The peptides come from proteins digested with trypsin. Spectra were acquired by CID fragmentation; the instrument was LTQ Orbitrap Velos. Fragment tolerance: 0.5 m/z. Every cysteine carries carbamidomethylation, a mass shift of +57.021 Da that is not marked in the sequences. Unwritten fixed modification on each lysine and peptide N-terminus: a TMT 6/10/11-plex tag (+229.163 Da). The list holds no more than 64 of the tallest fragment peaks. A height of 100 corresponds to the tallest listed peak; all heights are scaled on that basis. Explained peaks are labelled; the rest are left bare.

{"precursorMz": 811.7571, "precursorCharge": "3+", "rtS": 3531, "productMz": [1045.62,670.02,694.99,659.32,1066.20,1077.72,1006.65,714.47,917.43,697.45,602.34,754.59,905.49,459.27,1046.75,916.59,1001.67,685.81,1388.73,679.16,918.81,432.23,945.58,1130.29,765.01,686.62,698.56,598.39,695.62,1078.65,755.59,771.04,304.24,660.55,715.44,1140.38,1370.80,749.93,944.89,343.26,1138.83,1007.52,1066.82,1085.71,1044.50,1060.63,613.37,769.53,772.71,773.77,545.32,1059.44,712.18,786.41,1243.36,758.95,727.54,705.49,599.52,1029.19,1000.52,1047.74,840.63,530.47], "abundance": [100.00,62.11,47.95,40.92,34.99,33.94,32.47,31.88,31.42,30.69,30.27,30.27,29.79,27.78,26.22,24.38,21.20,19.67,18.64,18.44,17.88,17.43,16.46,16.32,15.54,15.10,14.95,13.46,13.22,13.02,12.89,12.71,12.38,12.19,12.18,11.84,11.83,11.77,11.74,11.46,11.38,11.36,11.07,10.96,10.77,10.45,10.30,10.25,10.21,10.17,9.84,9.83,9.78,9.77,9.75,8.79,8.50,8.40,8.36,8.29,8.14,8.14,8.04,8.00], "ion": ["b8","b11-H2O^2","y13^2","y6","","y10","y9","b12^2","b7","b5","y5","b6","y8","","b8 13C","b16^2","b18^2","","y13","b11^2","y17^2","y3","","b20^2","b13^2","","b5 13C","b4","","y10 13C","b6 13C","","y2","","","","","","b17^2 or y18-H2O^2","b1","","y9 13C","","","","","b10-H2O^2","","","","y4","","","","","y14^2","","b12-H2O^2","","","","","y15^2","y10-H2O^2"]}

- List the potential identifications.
  IPSAVGYQPTLATDMGGLQER
How sure: 99%
Lower-ranked matches: nothing close

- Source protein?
  ATP synthase subunit beta (PECAL_5P13680, A0A8J2STP4), residues 293 to 313.